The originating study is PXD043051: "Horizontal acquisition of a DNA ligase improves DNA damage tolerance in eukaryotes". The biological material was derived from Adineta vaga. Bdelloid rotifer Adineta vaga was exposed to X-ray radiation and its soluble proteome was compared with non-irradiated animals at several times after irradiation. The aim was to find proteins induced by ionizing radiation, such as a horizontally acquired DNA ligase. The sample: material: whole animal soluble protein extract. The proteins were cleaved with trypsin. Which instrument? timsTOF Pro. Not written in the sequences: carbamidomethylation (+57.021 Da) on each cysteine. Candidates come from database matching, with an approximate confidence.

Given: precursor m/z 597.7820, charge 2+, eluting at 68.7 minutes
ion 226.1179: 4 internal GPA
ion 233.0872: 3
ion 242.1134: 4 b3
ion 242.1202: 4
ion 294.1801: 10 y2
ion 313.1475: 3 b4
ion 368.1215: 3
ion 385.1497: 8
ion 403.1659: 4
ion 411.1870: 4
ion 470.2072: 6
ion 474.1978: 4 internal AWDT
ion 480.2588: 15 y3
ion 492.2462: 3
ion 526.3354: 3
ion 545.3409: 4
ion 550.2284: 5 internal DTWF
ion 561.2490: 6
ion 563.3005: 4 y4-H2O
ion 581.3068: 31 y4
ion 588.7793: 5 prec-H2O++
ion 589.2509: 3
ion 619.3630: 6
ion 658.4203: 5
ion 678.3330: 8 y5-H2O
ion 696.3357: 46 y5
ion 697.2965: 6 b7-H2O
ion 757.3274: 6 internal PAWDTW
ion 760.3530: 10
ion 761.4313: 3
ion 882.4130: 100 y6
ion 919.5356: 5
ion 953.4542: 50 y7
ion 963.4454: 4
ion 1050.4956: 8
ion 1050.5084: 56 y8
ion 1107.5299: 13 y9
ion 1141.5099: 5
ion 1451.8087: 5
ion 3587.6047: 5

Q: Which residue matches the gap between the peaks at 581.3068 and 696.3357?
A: A difference of 115.0289 is observed; it matches aspartate (D), residue mass 115.0269.

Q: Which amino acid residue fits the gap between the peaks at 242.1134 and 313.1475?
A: The residue matching the gap of 71.0341 is alanine (A), residue mass 71.0371.

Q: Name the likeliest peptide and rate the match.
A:
1. SGPAWDTWFK | 0.99

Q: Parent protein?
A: AAA+ ATPase domain-containing protein (OKA104_LOCUS8784, A0A814HQC6, Adineta steineri), residues 4083 to 4092; it is shared, with other genes numbering 5.